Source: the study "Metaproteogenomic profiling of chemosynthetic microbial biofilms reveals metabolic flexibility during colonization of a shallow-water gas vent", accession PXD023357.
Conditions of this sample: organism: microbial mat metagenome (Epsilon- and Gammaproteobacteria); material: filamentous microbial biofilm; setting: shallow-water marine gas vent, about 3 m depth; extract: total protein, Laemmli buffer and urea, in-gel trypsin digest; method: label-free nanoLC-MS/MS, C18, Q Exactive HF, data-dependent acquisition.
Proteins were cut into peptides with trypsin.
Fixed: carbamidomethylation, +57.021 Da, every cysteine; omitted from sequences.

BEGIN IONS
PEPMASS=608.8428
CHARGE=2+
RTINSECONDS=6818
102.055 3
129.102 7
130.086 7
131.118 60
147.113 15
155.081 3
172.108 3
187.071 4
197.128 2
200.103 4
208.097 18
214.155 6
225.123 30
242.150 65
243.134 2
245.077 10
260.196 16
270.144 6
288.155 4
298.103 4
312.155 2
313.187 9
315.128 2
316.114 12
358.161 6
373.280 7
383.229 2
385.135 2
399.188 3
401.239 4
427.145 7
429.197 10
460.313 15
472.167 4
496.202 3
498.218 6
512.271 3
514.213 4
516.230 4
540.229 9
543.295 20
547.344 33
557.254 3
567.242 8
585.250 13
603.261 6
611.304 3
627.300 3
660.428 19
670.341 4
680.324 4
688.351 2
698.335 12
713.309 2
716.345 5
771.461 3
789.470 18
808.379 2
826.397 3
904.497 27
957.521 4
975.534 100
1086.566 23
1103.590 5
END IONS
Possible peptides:
* LQADEISSIIK - possible
* IQADEISSIIK - possible
Mass alone cannot separate the I and L versions.
Measured neutral mass: 1215.671 Da
Marked peaks under the best match:
102.055 imm(E)
129.102 y1-H2O
130.086 y1-NH3
147.113 y1
172.108 int QA-CO
187.071 int AD
200.103 int QA
214.155 a2
225.123 b2-NH3
242.150 b2
243.134 int EI
245.077 int DE
260.196 y2
270.144 int ISS-H2O
288.155 int ISS
298.103 int ADE-H2O
313.187 b3
315.128 int QAD
316.114 int ADE
358.161 int DEI
373.280 y3
401.239 int ISSI
429.197 int ADEI
460.313 y4
540.229 b5-NH3
543.295 y10-H2O^2
547.344 y5
557.254 b5
660.428 y6
670.341 b6
771.461 y7-H2O
789.470 y7
826.397 b8-H2O
904.497 y8
957.521 y9-H2O
975.534 y9
1086.566 y10-NH3
1103.590 y10